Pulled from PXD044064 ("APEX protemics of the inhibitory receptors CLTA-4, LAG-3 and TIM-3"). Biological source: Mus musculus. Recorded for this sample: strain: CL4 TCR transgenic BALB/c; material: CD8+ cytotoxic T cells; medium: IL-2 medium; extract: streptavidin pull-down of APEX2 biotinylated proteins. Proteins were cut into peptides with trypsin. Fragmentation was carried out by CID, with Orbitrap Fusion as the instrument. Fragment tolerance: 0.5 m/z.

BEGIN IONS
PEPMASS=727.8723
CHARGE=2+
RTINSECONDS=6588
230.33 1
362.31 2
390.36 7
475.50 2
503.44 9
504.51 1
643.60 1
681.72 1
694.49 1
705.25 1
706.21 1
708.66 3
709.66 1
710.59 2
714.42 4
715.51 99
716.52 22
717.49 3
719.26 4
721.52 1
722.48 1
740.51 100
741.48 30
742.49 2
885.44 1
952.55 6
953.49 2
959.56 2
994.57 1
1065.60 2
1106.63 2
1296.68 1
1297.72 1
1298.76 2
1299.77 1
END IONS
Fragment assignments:
m/z 740.51: y6
m/z 715.51: b4
m/z 741.48: y6 M+1
m/z 716.52: b4 M+1
m/z 503.44: b2
m/z 390.36: b1
m/z 952.55: y8
m/z 1065.60: y9
m/z 475.50: a2
m/z 953.49: y8 M+1
m/z 1106.63: b7
m/z 362.31: a1
m/z 959.56: b6
m/z 504.51: b2 M+1
Top hit: [+229.1629]-C[+57.0215]LPDPFFSSR (near certain)
Mods: a TMT 6/10/11-plex tag on the N-terminus and carbamidomethylation on C1
Chemical formula: C63[13C]4H100N15[15N]O18S
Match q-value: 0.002
Termini: one end was not made by the enzyme
Stretches of unproven order: P3-D4, P5-F6, S8-R10